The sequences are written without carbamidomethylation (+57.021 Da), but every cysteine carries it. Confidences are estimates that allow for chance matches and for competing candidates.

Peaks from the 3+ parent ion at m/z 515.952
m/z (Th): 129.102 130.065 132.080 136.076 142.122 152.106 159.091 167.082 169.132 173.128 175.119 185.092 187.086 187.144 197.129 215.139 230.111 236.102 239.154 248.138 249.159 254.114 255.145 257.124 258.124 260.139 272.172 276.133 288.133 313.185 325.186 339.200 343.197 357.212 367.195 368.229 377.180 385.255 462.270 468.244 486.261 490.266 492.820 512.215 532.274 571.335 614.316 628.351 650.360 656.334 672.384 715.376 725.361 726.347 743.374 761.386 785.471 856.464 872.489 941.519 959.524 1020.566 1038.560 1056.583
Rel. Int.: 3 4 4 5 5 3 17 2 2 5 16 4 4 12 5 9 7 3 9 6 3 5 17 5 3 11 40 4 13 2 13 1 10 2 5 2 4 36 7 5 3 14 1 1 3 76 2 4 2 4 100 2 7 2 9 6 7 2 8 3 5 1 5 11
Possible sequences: {"LTQFPSSITWIPR": "99%"}
PTMs: none
Intensity explained: 79%
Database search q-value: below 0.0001
From protein: precorrin-2 dehydrogenase (SMACR_07291, A0A8S8ZLY9)
Taxon: Sordaria macrospora
Stretches of unproven order: L1-T2
Ion assignments: {"W immonium": 159.091, "int PS-18": 167.082, "y1": 175.119, "int PS": 185.092, "a2": 187.144, "b2-18": 197.129, "b2": 215.139, "int QF-28": 248.138, "y2-17": 255.145, "int TW-28": 260.139, "y2": 272.172, "int QF": 276.133, "int TW": 288.133, "b3-18": 325.186, "b3": 343.197, "y3-17": 368.229, "int TQF": 377.180, "y3": 385.255, "a4": 462.270, "b4": 490.266, "y4": 571.335, "b6-18": 656.334, "y5": 672.384, "b7-18": 743.374, "b7": 761.386, "y6": 785.471, "b8-18": 856.464, "y8-18": 941.519, "y8": 959.524, "y9": 1056.583}

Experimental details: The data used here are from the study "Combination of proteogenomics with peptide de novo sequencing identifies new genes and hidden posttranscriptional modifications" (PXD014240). The sample originates from Sordaria macrospora. The sample: strain: R19027 (wild type); genotype: wild type; genome: PRJNA391581; material: mycelium; time: 7 days; medium: BMM liquid medium; method: trypsin digestion, pH 8. Peptides were produced with trypsin as the protease.